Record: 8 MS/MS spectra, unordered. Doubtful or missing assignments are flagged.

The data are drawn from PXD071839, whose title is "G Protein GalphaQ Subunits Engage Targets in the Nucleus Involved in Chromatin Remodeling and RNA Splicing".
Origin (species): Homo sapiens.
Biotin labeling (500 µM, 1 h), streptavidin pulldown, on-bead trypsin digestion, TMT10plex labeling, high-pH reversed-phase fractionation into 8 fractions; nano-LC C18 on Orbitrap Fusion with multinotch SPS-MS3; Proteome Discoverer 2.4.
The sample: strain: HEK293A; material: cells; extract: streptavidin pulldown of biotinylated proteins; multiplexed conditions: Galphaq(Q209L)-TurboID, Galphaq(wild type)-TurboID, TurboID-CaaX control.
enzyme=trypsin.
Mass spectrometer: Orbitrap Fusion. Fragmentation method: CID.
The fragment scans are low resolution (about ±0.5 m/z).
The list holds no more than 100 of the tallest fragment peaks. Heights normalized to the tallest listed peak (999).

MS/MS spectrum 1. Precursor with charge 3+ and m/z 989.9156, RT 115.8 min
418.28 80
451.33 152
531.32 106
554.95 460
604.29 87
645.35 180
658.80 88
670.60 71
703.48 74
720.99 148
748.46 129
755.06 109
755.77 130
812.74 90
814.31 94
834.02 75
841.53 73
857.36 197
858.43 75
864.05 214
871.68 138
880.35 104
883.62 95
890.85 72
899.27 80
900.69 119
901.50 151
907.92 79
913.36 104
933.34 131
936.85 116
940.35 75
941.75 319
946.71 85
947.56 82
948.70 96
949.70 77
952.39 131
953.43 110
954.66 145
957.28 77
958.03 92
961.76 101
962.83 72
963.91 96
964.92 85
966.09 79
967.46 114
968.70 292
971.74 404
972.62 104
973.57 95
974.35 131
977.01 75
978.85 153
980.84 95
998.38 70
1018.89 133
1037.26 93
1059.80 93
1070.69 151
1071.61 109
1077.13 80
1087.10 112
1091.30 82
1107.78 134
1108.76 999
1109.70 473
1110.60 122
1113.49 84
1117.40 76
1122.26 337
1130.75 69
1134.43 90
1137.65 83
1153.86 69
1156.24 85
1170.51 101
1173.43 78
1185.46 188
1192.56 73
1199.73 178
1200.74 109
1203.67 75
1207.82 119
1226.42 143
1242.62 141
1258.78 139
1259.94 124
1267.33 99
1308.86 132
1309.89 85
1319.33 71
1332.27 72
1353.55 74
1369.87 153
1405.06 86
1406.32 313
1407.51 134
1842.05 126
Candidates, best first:
  [TMTpro]-LLNGPGDVETGTSITVPQK[TMTpro]K[TMTpro] as its M+1 isotope (0.95)
  [TMTpro]-LLN[Deamidated]GPGDVETGTSITVPQK[TMTpro]K[TMTpro] (0.05)
The 1 Da shift has two readings: isotope or deamidation.
Residues the ladder does not order: G4-D7, G11-T12, S13-I14
Ions assigned for the leading candidate: 451.33 y1, 883.62 y2, 1108.76 y4, 554.95 y4²⁺, 1207.82 y5, 1308.86 y6, 755.06 y8²⁺, 834.02 y10²⁺, 418.28 b1, 531.32 b2, 645.35 b3, 971.74 b7, 1070.69 b8, 1199.73 b9, 978.85 b17²⁺, 1258.78 b19²⁺, 670.60 b11-H2O²⁺, 720.99 b12-H2O²⁺, 871.68 b15-H2O²⁺, 972.62 b7 M+1, 1071.61 b8 M+1, 1109.70 y4 M+1, 1200.74 b9 M+1, 1309.89 y6 M+1

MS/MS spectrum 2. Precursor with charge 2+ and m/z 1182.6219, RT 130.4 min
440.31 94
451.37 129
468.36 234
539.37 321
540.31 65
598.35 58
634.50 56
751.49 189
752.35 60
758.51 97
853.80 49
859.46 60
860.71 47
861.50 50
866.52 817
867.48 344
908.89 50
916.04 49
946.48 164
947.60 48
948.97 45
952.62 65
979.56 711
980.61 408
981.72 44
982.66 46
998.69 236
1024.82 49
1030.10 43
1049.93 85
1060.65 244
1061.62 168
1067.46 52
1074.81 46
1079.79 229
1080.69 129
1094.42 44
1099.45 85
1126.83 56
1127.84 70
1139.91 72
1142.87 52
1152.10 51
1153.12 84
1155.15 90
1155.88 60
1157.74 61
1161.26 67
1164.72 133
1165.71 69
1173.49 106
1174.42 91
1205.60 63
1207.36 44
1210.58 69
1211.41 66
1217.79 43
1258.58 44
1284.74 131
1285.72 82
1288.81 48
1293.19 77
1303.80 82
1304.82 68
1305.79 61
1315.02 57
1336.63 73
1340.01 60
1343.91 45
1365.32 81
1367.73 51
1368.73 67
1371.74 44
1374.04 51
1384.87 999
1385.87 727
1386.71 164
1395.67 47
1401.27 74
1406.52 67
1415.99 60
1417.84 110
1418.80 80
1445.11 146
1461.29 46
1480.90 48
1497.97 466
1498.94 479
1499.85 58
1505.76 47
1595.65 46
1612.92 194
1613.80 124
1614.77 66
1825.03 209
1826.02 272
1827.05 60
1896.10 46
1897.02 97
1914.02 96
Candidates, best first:
  [TMTpro]-YAPDDIPNIN[Deamidated]STC[Carbamidomethyl]FK[TMTpro] (0.75)
  [TMTpro]-YAPDDIPN[Deamidated]INSTC[Carbamidomethyl]FK[TMTpro] (0.15)
Ions assigned for the leading candidate: 451.37 y1, 598.35 y2, 758.51 y3, 859.46 y4, 946.48 y5, 1061.62 y6, 1288.81 y8, 1498.94 y10, 1826.02 y13, 1897.02 y14, 468.36 b1, 539.37 b2, 751.49 b4, 866.52 b5, 979.56 b6, 1303.80 b9, 1418.80 b10, 1505.76 b11, 1914.02 b14, 1157.74 y7-NH3, 1367.73 y9-H2O, 1368.73 y9-NH3, 1480.90 y10-H2O, 1896.10 b14-H2O, 440.31 a1, 1173.49 parent-H2O²⁺, 540.31 b2 M+1, 752.35 b4 M+1, 867.48 b5 M+1, 947.60 y5 M+1, 980.61 b6 M+1, 1304.82 b9 M+1, 1499.85 y10 M+1, 1827.05 y13 M+1

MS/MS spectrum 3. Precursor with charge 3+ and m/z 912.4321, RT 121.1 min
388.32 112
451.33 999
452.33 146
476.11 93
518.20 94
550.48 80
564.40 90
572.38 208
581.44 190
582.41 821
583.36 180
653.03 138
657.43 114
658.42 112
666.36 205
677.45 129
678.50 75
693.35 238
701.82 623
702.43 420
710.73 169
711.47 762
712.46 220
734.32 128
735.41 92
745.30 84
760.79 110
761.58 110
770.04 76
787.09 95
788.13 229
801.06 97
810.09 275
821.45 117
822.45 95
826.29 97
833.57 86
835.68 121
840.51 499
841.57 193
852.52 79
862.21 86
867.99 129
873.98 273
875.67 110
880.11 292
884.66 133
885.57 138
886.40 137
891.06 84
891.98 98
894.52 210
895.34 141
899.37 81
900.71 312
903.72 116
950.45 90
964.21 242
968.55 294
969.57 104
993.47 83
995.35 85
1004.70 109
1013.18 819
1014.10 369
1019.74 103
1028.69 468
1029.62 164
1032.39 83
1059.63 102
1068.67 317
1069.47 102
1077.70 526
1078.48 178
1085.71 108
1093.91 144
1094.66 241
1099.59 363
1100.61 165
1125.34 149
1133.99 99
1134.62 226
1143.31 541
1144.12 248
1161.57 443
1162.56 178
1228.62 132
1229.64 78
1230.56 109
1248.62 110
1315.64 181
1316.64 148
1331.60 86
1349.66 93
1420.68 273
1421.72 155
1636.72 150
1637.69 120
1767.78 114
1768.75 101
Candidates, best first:
  [TMTpro]-SATLS[Phospho]STESTASEMQEEMK[TMTpro] (0.60)
  [TMTpro]-SATLSS[Phospho]TESTASEMQEEMK[TMTpro] (0.25)
  another sequence or form (0.15)
The fragments leave the site open.
Ions assigned for the leading candidate: 451.33 y1, 582.41 y2, 711.47 y3, 840.51 y4, 968.55 y5, 1099.59 y6, 550.48 y6²⁺, 1228.62 y7, 1315.64 y8, 788.13 y11²⁺, 852.52 y12²⁺, 564.40 b3, 677.45 b4, 1161.57 b8, 1248.62 b9, 1349.66 b10, 1420.68 b11, 1636.72 b13, 1767.78 b14, 884.66 b14²⁺, 1013.18 b16²⁺, 1077.70 b17²⁺, 1143.31 b18²⁺, 833.57 b6-H3PO4, 1230.56 b9-H2O, 1331.60 b10-H2O, 666.36 b10-H2O²⁺, 701.82 b11-H2O²⁺, 770.04 b13-H3PO4²⁺, 810.09 b13-H2O²⁺, 835.68 b14-H3PO4²⁺, 964.21 b16-H3PO4²⁺, 1028.69 b17-H3PO4²⁺, 1068.67 b17-H2O²⁺, 1133.99 b18-H2O²⁺, 880.11 parent-H3PO4³⁺, 452.33 y1 M+1, 583.36 y2 M+1, 712.46 y3 M+1, 841.57 y4 M+1, 969.57 y5 M+1, 1100.61 y6 M+1, 1162.56 b8 M+1, 1229.64 y7 M+1, 1316.64 y8 M+1, 1421.72 b11 M+1, 1637.69 b13 M+1, 1768.75 b14 M+1

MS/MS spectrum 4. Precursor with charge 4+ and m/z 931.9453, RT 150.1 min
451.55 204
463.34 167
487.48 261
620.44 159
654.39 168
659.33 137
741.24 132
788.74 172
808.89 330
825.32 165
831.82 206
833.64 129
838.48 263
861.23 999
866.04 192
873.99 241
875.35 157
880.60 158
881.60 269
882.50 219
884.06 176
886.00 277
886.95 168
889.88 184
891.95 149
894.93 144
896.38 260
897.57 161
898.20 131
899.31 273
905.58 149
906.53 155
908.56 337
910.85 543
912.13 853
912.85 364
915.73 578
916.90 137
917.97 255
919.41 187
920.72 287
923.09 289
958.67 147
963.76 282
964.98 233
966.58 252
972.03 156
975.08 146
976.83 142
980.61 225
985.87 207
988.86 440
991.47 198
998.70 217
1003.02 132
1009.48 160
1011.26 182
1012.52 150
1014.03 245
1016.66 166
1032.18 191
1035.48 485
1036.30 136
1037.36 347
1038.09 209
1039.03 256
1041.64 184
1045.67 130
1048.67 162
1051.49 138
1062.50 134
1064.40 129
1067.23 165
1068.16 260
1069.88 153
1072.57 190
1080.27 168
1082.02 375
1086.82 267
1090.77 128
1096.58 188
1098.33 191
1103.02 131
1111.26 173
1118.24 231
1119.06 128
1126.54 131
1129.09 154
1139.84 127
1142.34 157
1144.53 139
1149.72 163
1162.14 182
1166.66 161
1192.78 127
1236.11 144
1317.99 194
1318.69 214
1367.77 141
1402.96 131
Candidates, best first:
  [TMTpro]-AMLAGATAVYSQFITQLTDENQSC[Carbamidomethyl]C[Carbamidomethyl]PVC[Carbamidomethyl]QR as its M+1 isotope (0.20)
  [TMTpro]-AMLAGATAVYSQ[Deamidated]FITQLTDENQSC[Carbamidomethyl]C[Carbamidomethyl]PVC[Carbamidomethyl]QR (0.05)
  [TMTpro]-AMLAGATAVYSQFITQLTDEN[Deamidated]QSC[Carbamidomethyl]C[Carbamidomethyl]PVC[Carbamidomethyl]QR (0.05)
  another sequence or form (0.70)
The 1 Da shift has two readings: isotope or deamidation.
Ions assigned for the leading candidate: 463.34 y3, 659.33 y5, 998.70 y16²⁺, 1192.78 y19²⁺, 1236.11 y20²⁺, 1402.96 y23²⁺, 620.44 b3, 991.47 b8, 1090.77 b9, 915.73 b15²⁺, 1086.82 b18²⁺, 1072.57 b9-H2O

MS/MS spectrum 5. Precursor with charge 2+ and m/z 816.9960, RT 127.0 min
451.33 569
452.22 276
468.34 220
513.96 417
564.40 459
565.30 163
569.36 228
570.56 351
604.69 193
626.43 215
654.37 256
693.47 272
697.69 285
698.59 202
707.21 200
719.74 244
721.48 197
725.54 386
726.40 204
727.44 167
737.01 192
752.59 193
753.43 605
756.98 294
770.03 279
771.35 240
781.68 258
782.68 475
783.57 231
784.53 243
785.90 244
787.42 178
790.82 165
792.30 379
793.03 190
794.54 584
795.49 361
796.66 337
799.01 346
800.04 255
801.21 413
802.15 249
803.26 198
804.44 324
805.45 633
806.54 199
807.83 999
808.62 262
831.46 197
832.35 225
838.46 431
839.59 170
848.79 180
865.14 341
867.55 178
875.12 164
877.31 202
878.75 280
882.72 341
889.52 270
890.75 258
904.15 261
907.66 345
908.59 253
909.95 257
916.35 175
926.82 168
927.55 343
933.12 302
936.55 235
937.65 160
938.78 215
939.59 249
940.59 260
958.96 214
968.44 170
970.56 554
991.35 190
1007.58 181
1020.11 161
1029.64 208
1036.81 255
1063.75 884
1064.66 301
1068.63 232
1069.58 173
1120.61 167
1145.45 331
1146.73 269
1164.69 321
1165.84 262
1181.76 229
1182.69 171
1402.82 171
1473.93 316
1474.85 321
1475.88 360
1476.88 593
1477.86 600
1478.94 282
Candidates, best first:
  [TMTpro]-YTGVLTELK[TMTpro] as its M+1 isotope (0.99)
Residues the ladder does not order: none
Ions assigned: 451.33 y1, 564.40 y2, 693.47 y3, 794.54 y4, 907.66 y5, 1063.75 y7, 1164.69 y8, 468.34 b1, 569.36 b2, 626.43 b3, 725.54 b4, 838.46 b5, 939.59 b6, 1068.63 b7, 1181.76 b8, 1146.73 y8-H2O, 807.83 parent-H2O²⁺, 565.30 y2 M+1, 726.40 b4 M+1, 795.49 y4 M+1, 839.59 b5 M+1, 908.59 y5 M+1, 1064.66 y7 M+1, 1069.58 b7 M+1, 1165.84 y8 M+1, 1182.69 b8 M+1

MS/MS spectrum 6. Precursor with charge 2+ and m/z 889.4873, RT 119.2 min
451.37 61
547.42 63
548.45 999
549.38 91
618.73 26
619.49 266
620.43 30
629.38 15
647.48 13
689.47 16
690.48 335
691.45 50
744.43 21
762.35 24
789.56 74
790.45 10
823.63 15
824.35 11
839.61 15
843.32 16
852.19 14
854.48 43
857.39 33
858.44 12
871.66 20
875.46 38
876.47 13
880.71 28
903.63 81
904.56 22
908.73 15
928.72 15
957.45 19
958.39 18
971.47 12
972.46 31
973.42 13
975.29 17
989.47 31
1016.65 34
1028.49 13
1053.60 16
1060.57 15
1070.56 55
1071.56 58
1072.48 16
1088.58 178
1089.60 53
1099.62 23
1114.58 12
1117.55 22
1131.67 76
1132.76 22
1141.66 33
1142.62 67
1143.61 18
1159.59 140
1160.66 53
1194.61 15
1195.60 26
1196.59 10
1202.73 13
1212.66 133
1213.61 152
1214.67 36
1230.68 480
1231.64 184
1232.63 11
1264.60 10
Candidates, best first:
  ISMSEVDLNVAAPK[TMTpro] (0.99)
Residues the ladder does not order: I1-V6
Ions assigned: 451.37 y1, 548.45 y2, 619.49 y3, 690.48 y4, 789.56 y5, 903.63 y6, 1016.65 y7, 1131.67 y8, 762.35 b7, 875.46 b8, 989.47 b9, 1088.58 b10, 1159.59 b11, 744.43 b7-H2O, 857.39 b8-H2O, 972.46 b9-NH3, 1070.56 b10-H2O, 1071.56 b10-NH3, 1141.66 b11-H2O, 1142.62 b11-NH3, 1212.66 b12-H2O, 1213.61 b12-NH3, 1230.68 b12 or y9, 880.71 parent-H2O²⁺, 549.38 y2 M+1, 620.43 y3 M+1, 691.45 y4 M+1, 790.45 y5 M+1, 858.44 b8-H2O M+1, 876.47 b8 M+1, 904.56 y6 M+1, 973.42 b9-NH3 M+1, 1072.48 b10-NH3 M+1, 1089.60 b10 M+1, 1132.76 y8 M+1, 1143.61 b11-NH3 M+1, 1160.66 b11 M+1, 1214.67 b12-NH3 M+1

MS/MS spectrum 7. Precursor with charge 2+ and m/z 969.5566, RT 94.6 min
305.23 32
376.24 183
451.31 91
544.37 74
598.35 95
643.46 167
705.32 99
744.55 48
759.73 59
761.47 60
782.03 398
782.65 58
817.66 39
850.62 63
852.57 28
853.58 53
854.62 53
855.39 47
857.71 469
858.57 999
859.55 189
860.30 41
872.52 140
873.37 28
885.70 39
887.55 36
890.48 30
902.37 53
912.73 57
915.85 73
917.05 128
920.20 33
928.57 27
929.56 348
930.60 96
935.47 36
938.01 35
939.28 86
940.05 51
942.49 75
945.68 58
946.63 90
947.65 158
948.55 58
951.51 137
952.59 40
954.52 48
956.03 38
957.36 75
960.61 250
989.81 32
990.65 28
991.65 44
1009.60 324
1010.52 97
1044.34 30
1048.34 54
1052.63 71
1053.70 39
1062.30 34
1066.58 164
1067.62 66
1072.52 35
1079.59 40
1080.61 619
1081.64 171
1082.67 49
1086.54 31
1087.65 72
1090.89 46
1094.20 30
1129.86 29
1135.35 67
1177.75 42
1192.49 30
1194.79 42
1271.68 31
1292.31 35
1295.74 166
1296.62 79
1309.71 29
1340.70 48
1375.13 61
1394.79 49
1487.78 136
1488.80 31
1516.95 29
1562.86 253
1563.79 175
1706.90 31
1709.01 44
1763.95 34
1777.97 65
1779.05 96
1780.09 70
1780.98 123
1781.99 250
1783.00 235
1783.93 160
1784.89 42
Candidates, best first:
  [TMTpro]-APAVTQHAPYFK[TMTpro] (0.99)
Residues the ladder does not order: P2-A3
Ions assigned: 451.31 y1, 598.35 y2, 761.47 y3, 858.57 y4, 929.56 y5, 1066.58 y6, 1194.79 y7, 1295.74 y8, 1394.79 y9, 1562.86 y11, 782.03 y11²⁺, 376.24 b1, 544.37 b3, 643.46 b4, 872.52 b6, 1009.60 b7, 1080.61 b8, 1177.75 b9, 1340.70 b10, 1487.78 b11, 991.65 b7-H2O, 1052.63 a8, 960.61 parent-H2O²⁺, 859.55 y4 M+1, 873.37 b6 M+1, 930.60 y5 M+1, 1010.52 b7 M+1, 1067.62 y6 M+1, 1081.64 b8 M+1, 1296.62 y8 M+1, 1488.80 b11 M+1, 1563.79 y11 M+1

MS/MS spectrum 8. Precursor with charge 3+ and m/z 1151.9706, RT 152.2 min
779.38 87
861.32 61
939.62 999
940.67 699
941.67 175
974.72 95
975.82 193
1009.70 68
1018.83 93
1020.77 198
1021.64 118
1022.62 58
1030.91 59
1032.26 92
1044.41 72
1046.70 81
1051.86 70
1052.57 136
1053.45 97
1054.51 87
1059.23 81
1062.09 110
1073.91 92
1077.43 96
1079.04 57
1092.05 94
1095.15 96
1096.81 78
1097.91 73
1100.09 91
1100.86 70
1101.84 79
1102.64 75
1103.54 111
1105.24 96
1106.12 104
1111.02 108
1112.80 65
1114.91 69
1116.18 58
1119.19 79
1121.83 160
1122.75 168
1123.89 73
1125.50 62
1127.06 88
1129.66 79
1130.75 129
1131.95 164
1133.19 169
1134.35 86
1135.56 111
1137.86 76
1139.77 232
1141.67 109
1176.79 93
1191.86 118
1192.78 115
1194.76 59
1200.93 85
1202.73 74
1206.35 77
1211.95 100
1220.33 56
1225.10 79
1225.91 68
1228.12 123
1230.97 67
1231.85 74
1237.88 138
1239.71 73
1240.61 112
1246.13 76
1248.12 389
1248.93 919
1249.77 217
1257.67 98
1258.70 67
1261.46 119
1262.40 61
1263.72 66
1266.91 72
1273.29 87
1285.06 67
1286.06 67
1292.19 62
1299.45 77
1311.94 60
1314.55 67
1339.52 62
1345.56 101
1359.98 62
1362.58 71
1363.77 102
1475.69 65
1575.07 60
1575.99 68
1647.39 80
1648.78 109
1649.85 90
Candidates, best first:
  [TMTpro]-FLWGIVTPLATAFGTSSSSATLPLM[Oxidation]MK[TMTpro] as its M+2 isotope (0.45)
  [TMTpro]-FLWGIVTPLATAFGTSSSSATLPLMM[Oxidation]K[TMTpro] as its M+2 isotope (0.35)
  another sequence or form (0.20)
The fragments leave the site open.
Ions assigned for the leading candidate: 939.62 y5, 1052.57 y6, 1311.94 y9, 1020.77 b6, 1121.83 b7, 1575.07 b12, 1018.83 b17-H2O²⁺, 1191.86 b21-H2O²⁺, 1248.12 b22-H2O²⁺, 1200.93 b21²⁺ or b8-H2O, 1021.64 b6 M+1, 1053.45 y6 M+1, 1575.99 b12 M+1